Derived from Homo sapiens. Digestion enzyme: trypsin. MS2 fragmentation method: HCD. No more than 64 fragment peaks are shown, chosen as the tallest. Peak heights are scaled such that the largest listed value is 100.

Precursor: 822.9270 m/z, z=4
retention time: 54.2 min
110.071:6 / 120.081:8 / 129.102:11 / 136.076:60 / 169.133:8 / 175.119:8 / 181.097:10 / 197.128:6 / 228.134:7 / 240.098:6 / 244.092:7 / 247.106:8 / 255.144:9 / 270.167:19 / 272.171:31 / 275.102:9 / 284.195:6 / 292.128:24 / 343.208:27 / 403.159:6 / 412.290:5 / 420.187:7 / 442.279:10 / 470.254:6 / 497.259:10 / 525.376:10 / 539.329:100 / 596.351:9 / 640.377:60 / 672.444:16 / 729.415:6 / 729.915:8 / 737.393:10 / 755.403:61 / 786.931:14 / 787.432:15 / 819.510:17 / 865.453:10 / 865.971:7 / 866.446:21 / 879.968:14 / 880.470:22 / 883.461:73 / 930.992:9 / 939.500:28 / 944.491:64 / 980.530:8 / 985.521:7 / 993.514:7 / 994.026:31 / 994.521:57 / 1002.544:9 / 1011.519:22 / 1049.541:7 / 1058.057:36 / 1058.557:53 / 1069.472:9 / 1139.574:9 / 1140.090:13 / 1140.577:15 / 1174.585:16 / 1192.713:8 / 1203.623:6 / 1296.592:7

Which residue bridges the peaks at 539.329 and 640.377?
Spacing 101.048 -> threonine (T), residue mass 101.048.

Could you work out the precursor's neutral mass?
It comes to 3287.679 Da, via (m/z − 1.00728) × 4.

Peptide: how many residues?
27 residues in total.

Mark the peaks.
immonium H 110.071; immonium F 120.081; immonium Y 136.076; internal PV-CO 169.133; y1 175.119; internal PV 197.128; internal VQ 228.134; internal QD 244.092; y2-NH3 255.144; y5²⁺ 270.167; y2 272.171; internal LGL 284.195; internal QY 292.128; y3 343.208; b4 412.290; internal QYQ 420.187; y4 442.279; y9-H2O²⁺ 497.259; b5 525.376; y5 539.329; y6 640.377; b6 672.444; b12²⁺ 729.415; b12²⁺ iso1 729.915; y7-H2O 737.393; y7 755.403; b13²⁺ 786.931; b13²⁺ iso1 787.432; b7 819.510; y8-H2O 865.453; b14²⁺ 879.968; b14²⁺ iso1 880.470; y8 883.461; b15²⁺ 944.491; b16-NH3²⁺ 985.521; y9-H2O 993.514; b16²⁺ 994.026; b16²⁺ iso1 994.521; y9 1011.519; b17-NH3²⁺ 1049.541; b17²⁺ 1058.057; b17²⁺ iso1 1058.557; y10 1174.585; b10 1192.713; b19²⁺ 1203.623

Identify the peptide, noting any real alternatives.
KLGLLFFPYLHQDWEVQYQQDTPVAPR
Confidence: very strong

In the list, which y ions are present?
y1, y2, y3, y4, y5, y6, y7, y8, y9 and y10.

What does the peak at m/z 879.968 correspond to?
Assignment for m/z 879.968: b14²⁺, i.e. the first 14 residues (KLGLLFFPYLHQDW), charge 2+.

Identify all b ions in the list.
b4, b5, b6, b7, b10, b12, b13, b14, b15, b16, b17 and b19.

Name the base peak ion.
The annotation at m/z 539.329 is y5, which stands for the last 5 residues (PVAPR), charge 1+.